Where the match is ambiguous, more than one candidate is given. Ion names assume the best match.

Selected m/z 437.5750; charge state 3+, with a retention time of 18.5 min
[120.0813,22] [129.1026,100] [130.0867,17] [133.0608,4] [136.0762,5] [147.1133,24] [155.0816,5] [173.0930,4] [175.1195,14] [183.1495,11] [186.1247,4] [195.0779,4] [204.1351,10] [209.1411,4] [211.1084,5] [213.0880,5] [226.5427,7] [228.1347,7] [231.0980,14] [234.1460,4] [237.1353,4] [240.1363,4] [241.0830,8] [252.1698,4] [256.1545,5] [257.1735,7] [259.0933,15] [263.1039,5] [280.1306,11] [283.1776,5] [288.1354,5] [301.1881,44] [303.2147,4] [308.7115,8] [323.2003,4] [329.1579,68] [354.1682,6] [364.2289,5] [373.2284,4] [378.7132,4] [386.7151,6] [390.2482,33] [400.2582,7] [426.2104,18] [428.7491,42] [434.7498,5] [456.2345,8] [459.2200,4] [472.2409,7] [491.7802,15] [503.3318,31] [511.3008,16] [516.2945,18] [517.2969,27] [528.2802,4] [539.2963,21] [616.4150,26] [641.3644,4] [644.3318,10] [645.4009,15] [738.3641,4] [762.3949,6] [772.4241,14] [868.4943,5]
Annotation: y1-H2O+ (129.1026) | b3+ (329.1579) | y3+ (301.1881) | y1+ (147.1133) | b5+ (539.2963) | b4+ (426.2104) | y1-NH3+ (130.0867) | a5+ (511.3008) | y9++ (491.7802) | y7+ (772.4241) | y2+ (204.1351) | y6+ (644.3318) | b8++ (456.2345) | y4+ (400.2582) | int KEDV (472.2409) | y7++ (386.7151) | y3-H2O+ (283.1776) | y2-H2O+ (186.1247)
What it could be:
  RGDPIKEDVPGK - 0.99
Calculated monoisotopic mass: 1309.6990 Da | Protein's organism: Fervidobacterium pennivorans | Observed mass: 1309.703 Da | Residues whose order the peaks leave open: R1-D3, E7-D8

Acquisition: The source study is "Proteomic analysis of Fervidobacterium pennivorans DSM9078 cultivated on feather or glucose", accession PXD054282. The origin of the sample is Fervidobacterium pennivorans DSM 9078. Digestion: trypsin. Source instrument: Orbitrap Exploris 480.